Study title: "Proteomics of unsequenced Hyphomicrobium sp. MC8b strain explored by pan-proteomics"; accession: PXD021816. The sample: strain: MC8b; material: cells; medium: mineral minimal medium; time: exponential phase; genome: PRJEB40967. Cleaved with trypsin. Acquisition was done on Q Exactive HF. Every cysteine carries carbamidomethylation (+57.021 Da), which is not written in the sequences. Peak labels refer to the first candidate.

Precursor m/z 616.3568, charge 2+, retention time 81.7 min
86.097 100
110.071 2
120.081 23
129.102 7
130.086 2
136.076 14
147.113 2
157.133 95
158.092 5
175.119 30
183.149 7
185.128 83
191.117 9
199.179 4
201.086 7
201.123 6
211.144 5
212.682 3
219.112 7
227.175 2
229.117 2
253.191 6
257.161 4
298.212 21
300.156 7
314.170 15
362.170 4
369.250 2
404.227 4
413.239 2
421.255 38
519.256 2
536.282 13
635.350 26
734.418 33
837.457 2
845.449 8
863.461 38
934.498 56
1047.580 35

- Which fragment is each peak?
  86.10 (Imm-L/I), 120.08 (Imm-F), 157.13 (a2), 158.09 (y1-NH3), 175.12 (y1), 185.13 (b2), 199.18 (int IL-CO), 201.09 (int AE), 201.12 (int EV-CO), 227.18 (int IL), 229.12 (int EV), 257.16 (y2-NH3), 298.21 (b3), 300.16 (int AEV), 314.17 (int LAE), 362.17 (int VDF), 369.25 (b4), 404.23 (y3-NH3), 413.24 (int LAEV), 421.26 (y3), 519.26 (y4-NH3), 536.28 (y4), 635.35 (y5), 734.42 (y6), 845.45 (y7-H2O), 863.46 (y7), 934.50 (y8), 1047.58 (y9)

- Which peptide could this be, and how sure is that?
  AILAEVVDFVR
Match probability: 99%

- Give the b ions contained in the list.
  b2, b3 and b4.

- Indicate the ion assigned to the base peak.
  The ion observed at m/z 86.097 is Imm-L/I. It represents the immonium ion of leucine or isoleucine.